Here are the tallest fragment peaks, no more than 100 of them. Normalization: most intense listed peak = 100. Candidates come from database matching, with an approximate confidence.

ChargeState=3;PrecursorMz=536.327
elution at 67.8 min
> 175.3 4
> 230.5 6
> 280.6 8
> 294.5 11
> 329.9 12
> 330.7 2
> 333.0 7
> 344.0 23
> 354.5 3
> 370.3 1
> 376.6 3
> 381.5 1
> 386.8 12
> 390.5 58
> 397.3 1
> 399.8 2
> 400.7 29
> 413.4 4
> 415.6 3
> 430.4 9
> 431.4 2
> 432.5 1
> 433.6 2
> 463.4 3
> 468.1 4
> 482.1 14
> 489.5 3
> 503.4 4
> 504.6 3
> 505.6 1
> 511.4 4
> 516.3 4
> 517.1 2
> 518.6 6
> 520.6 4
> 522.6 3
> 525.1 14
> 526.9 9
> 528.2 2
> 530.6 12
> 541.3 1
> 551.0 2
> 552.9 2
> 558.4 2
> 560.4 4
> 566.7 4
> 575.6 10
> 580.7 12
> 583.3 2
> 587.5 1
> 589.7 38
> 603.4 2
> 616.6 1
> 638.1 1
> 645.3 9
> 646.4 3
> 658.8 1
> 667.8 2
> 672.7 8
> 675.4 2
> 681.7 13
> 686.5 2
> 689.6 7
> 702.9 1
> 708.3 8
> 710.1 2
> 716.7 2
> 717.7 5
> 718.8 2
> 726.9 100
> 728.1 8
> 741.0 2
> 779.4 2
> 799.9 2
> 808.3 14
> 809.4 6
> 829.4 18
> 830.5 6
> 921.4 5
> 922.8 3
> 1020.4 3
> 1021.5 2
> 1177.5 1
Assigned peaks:
294.5 → b1++
333.0 → y3+
344.0 → b2++
400.7 → b3++
430.4 → y4+
431.4 → y4+ 13C
482.1 → b4++
525.1 → b5++
530.6 → precursor-H2O+++
580.7 → b6-H2O++ or b6-NH3++
589.7 → b6++
645.3 → y6+
646.4 → y6+ 13C
681.7 → b8++
708.3 → b9-H2O++ or b9-NH3++
808.3 → y7+
809.4 → y7+ 13C
921.4 → y8+
1020.4 → y9+
1021.5 → y9+ 13C
Possible peptides:
1) (+229.16)-K(+229.16)VIYSQPSAR - confident
PTMs: a TMT 6/10/11-plex tag on the N-terminus and a TMT 6/10/11-plex tag on K1 | Chemical formula: C67[13C]8H125N17[15N]2O19 | Intensity explained: 38% | Bonds covered: 8 of 9 | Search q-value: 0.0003 | Protein's organism: Homo sapiens | Order not fixed by the main ion series: A9-R10

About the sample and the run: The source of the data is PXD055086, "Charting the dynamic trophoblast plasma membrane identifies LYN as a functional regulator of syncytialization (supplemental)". organism=Homo sapiens. The study maps how the plasma membrane proteome of placental cytotrophoblasts changes as they fuse into syncytiotrophoblast. It uses peroxidase-catalyzed proximity biotinylation, streptavidin enrichment and quantitative proteomics across differentiation. This supplemental deposit holds a single run. The sample was digested using trypsin. These are CID spectra acquired on Orbitrap Fusion Lumos. Fragments were measured at unit resolution, so match them within 0.5 m/z.